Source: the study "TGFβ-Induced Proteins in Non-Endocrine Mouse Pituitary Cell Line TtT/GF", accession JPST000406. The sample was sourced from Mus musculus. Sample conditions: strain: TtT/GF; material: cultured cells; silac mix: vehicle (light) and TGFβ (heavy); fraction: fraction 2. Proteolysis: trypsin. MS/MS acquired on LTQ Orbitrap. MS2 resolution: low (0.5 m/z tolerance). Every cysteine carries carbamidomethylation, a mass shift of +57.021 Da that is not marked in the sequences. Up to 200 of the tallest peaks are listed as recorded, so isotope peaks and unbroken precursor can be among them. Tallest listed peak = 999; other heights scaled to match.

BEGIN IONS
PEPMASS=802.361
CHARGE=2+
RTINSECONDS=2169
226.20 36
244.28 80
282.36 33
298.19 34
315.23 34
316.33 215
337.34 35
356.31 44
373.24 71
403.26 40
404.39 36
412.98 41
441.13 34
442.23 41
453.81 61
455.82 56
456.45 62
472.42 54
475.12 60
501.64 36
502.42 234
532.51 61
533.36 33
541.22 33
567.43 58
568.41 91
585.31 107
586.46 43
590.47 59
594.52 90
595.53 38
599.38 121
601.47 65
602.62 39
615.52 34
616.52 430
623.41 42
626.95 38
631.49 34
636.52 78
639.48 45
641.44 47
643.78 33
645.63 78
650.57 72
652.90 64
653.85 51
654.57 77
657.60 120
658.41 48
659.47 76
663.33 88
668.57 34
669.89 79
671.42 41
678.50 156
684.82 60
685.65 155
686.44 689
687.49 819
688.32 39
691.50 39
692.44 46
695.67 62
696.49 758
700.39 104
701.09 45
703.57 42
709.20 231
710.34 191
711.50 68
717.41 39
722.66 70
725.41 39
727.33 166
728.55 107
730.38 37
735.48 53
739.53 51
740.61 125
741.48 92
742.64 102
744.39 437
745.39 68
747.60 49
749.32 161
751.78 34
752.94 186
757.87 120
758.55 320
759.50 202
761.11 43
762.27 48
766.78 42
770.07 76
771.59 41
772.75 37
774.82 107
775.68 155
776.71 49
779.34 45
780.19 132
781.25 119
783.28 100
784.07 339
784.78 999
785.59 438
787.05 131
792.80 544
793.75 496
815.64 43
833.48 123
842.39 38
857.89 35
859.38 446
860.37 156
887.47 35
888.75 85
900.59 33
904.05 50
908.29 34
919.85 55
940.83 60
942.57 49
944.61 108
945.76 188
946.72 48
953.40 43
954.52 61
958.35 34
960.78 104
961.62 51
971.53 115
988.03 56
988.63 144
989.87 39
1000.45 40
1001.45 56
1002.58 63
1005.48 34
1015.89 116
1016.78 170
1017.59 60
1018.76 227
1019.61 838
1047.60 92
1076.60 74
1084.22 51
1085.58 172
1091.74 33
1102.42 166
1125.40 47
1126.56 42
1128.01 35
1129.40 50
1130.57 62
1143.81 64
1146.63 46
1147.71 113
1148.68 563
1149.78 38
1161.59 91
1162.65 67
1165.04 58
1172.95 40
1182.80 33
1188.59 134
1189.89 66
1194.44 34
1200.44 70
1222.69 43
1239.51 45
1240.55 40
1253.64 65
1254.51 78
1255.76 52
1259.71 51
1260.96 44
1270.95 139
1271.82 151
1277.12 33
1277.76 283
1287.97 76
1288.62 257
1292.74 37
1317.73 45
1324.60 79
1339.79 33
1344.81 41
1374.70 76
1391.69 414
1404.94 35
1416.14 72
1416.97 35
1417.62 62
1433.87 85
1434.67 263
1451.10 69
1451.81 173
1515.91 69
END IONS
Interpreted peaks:
316.33 → y2
456.45 → b4
502.42 → y3
567.43 → b5-H2O
568.41 → b5-NH3
585.31 → b5
586.46 → b5 13C
599.38 → y4-NH3
616.52 → y4
696.49 → y10²⁺
727.33 → b6-H2O or y5-NH3
744.39 → y5
752.94 → y11²⁺
859.38 → y6
971.53 → b8-NH3
988.63 → b8
1019.61 → y7
1085.58 → b9-NH3
1102.42 → b9
1130.57 → y8-H2O
1148.68 → y8
1149.78 → y8 13C
1277.76 → y9
1288.62 → b10
1391.69 → y10
1434.67 → b11-NH3
1451.81 → b11
Possible sequences:
1. VLNEECDQNWYK[Label:13C(6)] (99%)
PTMs: a heavy SILAC label on K12
Calculated mass: 1602.7080 Da
Explained intensity: 30%
Cleavages seen: 11 of 11
Source protein: Growth factor receptor-bound protein 2 (Grb2, Q60631)
Position in protein: 27-38
Taxon: Mus musculus
Neutral mass: 1602.707 Da